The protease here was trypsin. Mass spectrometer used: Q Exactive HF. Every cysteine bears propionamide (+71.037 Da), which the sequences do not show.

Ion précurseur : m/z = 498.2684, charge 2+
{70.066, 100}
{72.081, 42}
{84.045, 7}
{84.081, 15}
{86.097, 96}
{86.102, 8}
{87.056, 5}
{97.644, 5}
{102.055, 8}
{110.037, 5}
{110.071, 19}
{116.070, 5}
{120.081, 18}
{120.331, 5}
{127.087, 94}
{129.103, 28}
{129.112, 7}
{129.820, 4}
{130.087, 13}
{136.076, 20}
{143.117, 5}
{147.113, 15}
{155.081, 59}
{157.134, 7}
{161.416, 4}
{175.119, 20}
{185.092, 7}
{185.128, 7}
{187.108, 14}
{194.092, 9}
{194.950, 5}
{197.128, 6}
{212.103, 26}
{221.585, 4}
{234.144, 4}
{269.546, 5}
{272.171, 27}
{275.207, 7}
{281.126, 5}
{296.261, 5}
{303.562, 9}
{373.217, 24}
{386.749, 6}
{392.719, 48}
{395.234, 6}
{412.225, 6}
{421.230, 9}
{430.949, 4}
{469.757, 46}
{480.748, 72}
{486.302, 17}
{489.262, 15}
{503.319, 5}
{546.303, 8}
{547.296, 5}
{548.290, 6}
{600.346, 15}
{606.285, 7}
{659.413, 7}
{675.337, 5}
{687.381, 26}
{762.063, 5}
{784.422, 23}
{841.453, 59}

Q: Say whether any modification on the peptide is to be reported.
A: Nope.

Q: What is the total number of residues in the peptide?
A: It has 10 residues.

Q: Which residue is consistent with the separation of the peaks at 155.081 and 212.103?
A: That is a gap of 57.022, so it matches glycine (G) (residue mass 57.021).

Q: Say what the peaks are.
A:
70.066  P immonium
86.097  L/I immonium
87.056  N immonium
127.087  a2
129.112  R immonium
155.081  b2
175.119  y1
185.092  int PS
194.092  b3-H2O
212.103  b3
272.171  y2
373.217  y3
392.719  y7 2+
412.225  y8-H2O 2+
421.230  y8 2+
469.757  y9 2+
486.302  y4
489.262  p-H2O 2+
600.346  y5
606.285  b7-NH3
687.381  y6
784.422  y7
841.453  y8

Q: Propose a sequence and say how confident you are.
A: GPGPSNLTPR (very high, 99%)

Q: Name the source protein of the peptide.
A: Alanine--glyoxylate aminotransferase (AGXT, A7MBF1), residues 49 to 58.

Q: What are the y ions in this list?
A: y1, y2, y3, y4, y5, y6, y7, y8 and y9.

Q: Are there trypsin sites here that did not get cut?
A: No.

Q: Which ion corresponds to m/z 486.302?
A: m/z 486.302 is identified as y4, representing the last 4 residues (LTPR), charge 1+.